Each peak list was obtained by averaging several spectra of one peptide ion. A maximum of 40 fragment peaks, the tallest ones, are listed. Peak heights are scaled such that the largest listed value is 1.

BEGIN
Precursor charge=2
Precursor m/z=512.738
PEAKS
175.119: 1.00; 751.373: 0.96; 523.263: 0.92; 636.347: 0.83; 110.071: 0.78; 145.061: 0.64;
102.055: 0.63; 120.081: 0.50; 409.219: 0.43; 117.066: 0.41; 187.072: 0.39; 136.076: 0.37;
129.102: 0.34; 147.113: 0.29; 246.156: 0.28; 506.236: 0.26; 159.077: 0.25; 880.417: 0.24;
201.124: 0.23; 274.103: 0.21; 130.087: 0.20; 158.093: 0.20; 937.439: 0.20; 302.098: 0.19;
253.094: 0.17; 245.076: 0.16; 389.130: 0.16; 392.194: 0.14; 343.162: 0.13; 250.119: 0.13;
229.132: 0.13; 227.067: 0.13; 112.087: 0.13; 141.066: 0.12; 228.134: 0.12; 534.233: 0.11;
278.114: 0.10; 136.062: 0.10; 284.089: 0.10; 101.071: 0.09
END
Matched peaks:
- y1 +R, 175.12
- y2 +A, 246.16
- y3 +Y, 409.22
- y4 +N, 523.26
- y5 +L, 636.35
- b2 +GE, 187.07
- b3 +D, 302.10
- b4 +S, 389.13
- y1-NH3, 158.09
- y2-NH3, 229.13
- y3-NH3, 392.19
- y4-NH3, 506.24
- b3-H2O, 284.09
- a2, 159.08
- a3, 274.10
- int(SL), 201.12
- int(ED-H2O), 227.07
- int(LN), 228.13
- int(ED), 245.08
- int(NY-CO), 250.12
- int(NY), 278.11
- imm(E), 102.06
- imm(R-NH3), 112.09
- imm(Y), 136.08
Ranked matches:
1. GEDSLNYAR | 0.99
Molecular formula: C42H65N13O17; Bond coverage: 7 of 8; Stretches of unproven order: G1-E2

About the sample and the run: Sampled organism(s): Escherichia coli. Dissociation method: HCD.